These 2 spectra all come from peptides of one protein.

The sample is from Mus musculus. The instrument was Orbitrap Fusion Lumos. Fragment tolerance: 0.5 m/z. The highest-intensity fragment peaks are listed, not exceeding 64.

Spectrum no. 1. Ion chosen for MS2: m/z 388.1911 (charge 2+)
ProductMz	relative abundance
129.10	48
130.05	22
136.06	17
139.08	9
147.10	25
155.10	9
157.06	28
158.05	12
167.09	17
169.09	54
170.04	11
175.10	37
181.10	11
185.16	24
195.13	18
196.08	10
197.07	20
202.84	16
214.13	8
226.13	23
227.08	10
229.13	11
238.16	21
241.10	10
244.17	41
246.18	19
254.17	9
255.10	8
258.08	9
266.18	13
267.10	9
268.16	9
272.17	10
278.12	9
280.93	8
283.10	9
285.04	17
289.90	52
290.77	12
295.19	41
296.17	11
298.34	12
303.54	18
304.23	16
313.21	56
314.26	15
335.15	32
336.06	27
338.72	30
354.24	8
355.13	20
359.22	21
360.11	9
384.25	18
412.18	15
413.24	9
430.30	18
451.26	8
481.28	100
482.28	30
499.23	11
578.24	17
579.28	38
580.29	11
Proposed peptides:
1) VPPAS(ph)PK (prob. 0.99)
Labelled peaks: [(147.10, "y1+"), (244.17, "y2+"), (579.28, "y5+"), (197.07, "b2+"), (129.10, "y1-H2O+"), (226.13, "y2-H2O+"), (313.21, "y3-H3PO4+"), (384.25, "y4-H3PO4+"), (481.28, "y5-H3PO4+"), (578.24, "y6-H3PO4+"), (169.09, "a2+"), (266.18, "a3+"), (289.90, "y6-H3PO4++ or y5++"), (580.29, "y5+ M+1")]

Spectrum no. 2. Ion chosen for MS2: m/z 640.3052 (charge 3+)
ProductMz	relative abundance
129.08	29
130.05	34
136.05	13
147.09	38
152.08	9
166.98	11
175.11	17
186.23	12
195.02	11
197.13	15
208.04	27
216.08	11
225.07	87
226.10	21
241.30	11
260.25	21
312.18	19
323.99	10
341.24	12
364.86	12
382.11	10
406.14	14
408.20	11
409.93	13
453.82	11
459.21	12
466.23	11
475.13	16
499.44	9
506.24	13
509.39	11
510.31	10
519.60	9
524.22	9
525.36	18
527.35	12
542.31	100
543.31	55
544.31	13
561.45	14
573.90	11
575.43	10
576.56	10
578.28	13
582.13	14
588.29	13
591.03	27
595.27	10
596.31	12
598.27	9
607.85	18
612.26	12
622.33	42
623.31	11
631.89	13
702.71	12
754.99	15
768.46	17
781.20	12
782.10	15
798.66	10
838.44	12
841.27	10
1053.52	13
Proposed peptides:
1) SHSSQNSQQS(ph)PKPSVIK (prob. 0.95)
Labelled peaks: [(147.09, "y1+"), (260.25, "y2+"), (543.31, "y5+"), (768.46, "y7+"), (596.31, "y10++"), (225.07, "b2+"), (312.18, "b3+"), (364.86, "b7++"), (129.08, "y1-H2O+"), (130.05, "y1-NH3+"), (341.24, "y3-H2O+"), (525.36, "y5-H2O+"), (591.03, "y11-H3PO4++"), (527.35, "b10-H3PO4++"), (197.13, "a2+"), (607.85, "p-H3PO4+++"), (544.31, "y5+ M+1")]

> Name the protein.
Protein piccolo (Pclo, Q9QYX7).